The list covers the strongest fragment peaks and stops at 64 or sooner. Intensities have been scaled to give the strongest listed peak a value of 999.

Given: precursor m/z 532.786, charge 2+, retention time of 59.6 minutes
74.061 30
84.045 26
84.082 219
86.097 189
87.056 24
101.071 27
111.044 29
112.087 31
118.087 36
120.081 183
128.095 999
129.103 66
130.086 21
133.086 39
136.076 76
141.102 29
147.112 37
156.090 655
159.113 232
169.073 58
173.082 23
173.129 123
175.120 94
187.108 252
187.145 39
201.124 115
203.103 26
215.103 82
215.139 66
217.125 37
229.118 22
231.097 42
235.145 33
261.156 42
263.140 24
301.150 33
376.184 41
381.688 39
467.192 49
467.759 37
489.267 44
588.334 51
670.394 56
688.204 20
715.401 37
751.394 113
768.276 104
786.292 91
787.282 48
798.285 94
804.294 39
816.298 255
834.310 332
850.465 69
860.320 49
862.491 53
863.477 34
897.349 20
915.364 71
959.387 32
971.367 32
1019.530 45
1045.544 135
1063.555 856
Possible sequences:
1) DVVYVIDGGK [probable]
Molecular formula: C48H77N11O16 | Theoretical neutral mass: 1063.5550 Da | Bonds covered: 7 of 9 | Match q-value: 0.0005 | From protein: ATP-dependent DNA/RNA helicase DHX36 (DHX36, Q9H2U1) | Protein positions: 562-571 | Protein's organism: Homo sapiens
Assigned peaks: 147.112 -> y1; 261.156 -> y3; 376.184 -> y4; 489.267 -> y5; 588.334 -> y6; 751.394 -> y7; 850.465 -> y8; 215.103 -> b2; 129.103 -> y1-H2O; 130.086 -> y1-NH3; 187.108 -> a2; 84.082 -> Imm-K-NH3; 86.097 -> Imm-L/I; 136.076 -> Imm-Y

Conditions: The biological material was derived from Homo sapiens. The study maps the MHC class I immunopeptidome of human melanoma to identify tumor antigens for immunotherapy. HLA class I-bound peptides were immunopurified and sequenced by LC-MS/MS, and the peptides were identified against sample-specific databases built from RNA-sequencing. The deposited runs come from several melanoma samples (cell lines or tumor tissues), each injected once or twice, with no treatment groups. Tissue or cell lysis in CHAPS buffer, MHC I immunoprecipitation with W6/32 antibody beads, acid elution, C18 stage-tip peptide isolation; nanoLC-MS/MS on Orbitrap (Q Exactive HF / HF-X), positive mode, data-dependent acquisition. Sample conditions: extract: MHC class I immunoprecipitated peptides. There was no protease digestion in this experiment.